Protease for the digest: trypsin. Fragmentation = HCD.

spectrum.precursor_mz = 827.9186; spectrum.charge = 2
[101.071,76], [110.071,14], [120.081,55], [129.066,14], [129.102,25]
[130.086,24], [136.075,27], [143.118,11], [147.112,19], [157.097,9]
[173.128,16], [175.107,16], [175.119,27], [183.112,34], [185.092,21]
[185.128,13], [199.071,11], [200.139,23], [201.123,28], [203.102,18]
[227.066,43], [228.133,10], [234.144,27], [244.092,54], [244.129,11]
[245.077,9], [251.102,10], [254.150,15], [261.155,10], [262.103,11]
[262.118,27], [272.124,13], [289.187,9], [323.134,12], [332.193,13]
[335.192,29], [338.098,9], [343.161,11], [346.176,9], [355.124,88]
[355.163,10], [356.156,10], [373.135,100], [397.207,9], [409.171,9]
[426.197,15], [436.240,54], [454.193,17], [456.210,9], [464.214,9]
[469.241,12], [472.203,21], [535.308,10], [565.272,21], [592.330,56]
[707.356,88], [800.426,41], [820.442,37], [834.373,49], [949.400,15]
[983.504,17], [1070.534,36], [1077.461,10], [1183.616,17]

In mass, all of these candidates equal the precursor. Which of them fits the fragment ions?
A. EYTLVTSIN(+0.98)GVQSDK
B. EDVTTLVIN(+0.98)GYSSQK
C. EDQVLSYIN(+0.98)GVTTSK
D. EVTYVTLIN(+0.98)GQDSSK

Answer: C
The b and y ions that match come to 2 for A, 2 for B, 14 for C and 2 for D.

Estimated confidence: 99%
Marked peaks: Imm-Q (101.071) | y1-H2O (129.102) | y1-NH3 (130.086) | Imm-Y (136.075) | y1 (147.112) | internal GV (157.097) | internal LS-CO (173.128) | internal TT-CO (175.107) | internal LS-H2O (183.112) | internal TT-H2O (185.092) | internal QV-CO (200.139) | internal LS (201.123) | internal TT (203.102) | b2-H2O (227.066) | internal QV (228.133) | y2 (234.144) | internal DQ (244.092) | b2 (245.077) | internal SY (251.102) | internal N(+0.98)GV (272.124) | y3 (335.192) | internal DQV (343.161) | b3-H2O (355.124) | b3 (373.135) | y4 (436.240) | b4-H2O (454.193) | b4 (472.203) | y5 (535.308) | y6 (592.330) | y7 (707.356) | y8 (820.442) | y9 (983.504) | y10 (1070.534) | y11 (1183.616)